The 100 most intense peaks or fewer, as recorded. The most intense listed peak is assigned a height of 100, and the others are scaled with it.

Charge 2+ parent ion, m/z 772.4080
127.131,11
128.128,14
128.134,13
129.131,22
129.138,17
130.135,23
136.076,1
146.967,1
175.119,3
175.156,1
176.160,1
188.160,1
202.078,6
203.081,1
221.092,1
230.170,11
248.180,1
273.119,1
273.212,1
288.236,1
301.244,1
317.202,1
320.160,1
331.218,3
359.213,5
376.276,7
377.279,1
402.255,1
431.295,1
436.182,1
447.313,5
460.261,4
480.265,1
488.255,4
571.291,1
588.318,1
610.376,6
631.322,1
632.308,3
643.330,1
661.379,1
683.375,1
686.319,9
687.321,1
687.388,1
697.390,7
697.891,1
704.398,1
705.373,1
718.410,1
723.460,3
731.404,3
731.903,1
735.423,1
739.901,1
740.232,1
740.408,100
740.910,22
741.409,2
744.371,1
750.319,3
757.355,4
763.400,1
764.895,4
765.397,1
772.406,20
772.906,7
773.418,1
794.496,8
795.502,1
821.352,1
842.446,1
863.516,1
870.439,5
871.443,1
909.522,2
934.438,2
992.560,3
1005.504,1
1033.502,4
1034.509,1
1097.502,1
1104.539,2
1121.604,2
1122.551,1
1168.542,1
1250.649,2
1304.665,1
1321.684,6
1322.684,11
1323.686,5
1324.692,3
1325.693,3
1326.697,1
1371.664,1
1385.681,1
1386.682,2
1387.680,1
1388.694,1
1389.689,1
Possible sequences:
#1 [TMT6plex]-EEM[Oxidation]DALYAK[TMT6plex], probability 99%
Monoisotopic mass: 1542.8005 Da
Precursor error: +0.6 ppm
Bond coverage: 8 of 8
Stretches of unproven order: none
Annotated peaks:
m/z 127.131: tag reporter
m/z 128.128: tag reporter
m/z 128.134: tag reporter
m/z 129.131: tag reporter
m/z 129.138: tag reporter
m/z 130.135: tag reporter
m/z 136.076: immonium Y
m/z 230.170: tag ion
m/z 331.218: a1
m/z 359.213: b1
m/z 376.276: y1
m/z 377.279: y1 isotope
m/z 447.313: y2
m/z 460.261: a2
m/z 488.255: b2
m/z 571.291: b3-CH4SO
m/z 610.376: y3
m/z 686.319: b4-CH4SO
m/z 687.321: b4-CH4SO isotope
m/z 723.460: y4
m/z 740.408: precursor-CH4SO++
m/z 740.910: precursor-CH4SO++ isotope
m/z 741.409: precursor-CH4SO++ 2nd isotope
m/z 750.319: b4
m/z 757.355: b5-CH4SO
m/z 763.400: precursor-H2O++
m/z 772.406: precursor++
m/z 772.906: precursor++ isotope
m/z 794.496: y5
m/z 795.502: y5 isotope
m/z 821.352: b5
m/z 870.439: b6-CH4SO
m/z 871.443: b6-CH4SO isotope
m/z 909.522: y6
m/z 934.438: b6
m/z 992.560: y7-CH4SO
m/z 1033.502: b7-CH4SO
m/z 1034.509: b7-CH4SO isotope
m/z 1097.502: b7
m/z 1104.539: b8-CH4SO
m/z 1121.604: y8-CH4SO
m/z 1168.542: b8

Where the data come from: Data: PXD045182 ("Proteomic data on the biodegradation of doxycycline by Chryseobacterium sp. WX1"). The biological source of the sample is Chryseobacterium sp. P567. Sample details: strain: WX1; material: cells; time: 24 h; medium: doxycycline degradation medium. The protease used was trypsin. Recorded with HCD fragmentation (instrument: Orbitrap Exploris 480).